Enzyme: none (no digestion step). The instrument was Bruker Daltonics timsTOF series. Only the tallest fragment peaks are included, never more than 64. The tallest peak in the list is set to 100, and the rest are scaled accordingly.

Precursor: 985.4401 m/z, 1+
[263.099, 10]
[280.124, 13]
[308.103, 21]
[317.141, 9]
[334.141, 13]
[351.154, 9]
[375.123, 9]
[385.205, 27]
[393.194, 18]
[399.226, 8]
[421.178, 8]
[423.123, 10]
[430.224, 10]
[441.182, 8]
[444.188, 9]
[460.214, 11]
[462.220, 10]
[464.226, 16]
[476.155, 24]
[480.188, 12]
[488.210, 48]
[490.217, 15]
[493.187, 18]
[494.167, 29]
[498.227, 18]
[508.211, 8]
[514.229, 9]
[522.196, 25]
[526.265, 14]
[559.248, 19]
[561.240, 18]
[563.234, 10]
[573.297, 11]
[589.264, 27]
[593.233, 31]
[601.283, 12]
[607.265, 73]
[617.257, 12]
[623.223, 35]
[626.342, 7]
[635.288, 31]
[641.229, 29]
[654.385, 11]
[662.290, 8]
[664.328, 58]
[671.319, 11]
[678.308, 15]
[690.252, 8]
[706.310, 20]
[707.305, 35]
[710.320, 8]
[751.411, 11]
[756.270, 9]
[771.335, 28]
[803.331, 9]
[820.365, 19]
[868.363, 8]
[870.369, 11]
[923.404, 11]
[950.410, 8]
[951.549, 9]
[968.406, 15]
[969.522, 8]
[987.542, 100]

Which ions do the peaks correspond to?
280.124 y(2) +NF; 351.154 y(3) +A; 498.227 y(4) +F; 771.335 y(7) +IGC; 385.205 b(4); 488.210 b(5) +C; 635.288 b(6) +F; 706.310 b(7) +A; 820.365 b(8) +N; 641.229 y(6)-NH3; 617.257 b(6)-H2O; 803.331 b(8)-NH3; 460.214 a(5); 678.308 a(7); 968.406 precursor-NH3; 308.103 int. GCF; 421.178 int. IGCF

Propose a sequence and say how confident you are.
DVIGCFANF
Conf.: 0.99
Other contenders: none close

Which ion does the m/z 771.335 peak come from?
The ion observed at m/z 771.335 is y(7). It represents the last 7 residues (IGCFANF), charge 1+.

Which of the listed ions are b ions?
b4, b5, b6, b7 and b8.

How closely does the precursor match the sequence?
The calculated m/z is 985.4448, so the error is -4.7 ppm.

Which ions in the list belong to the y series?
y2, y3, y4 and y7.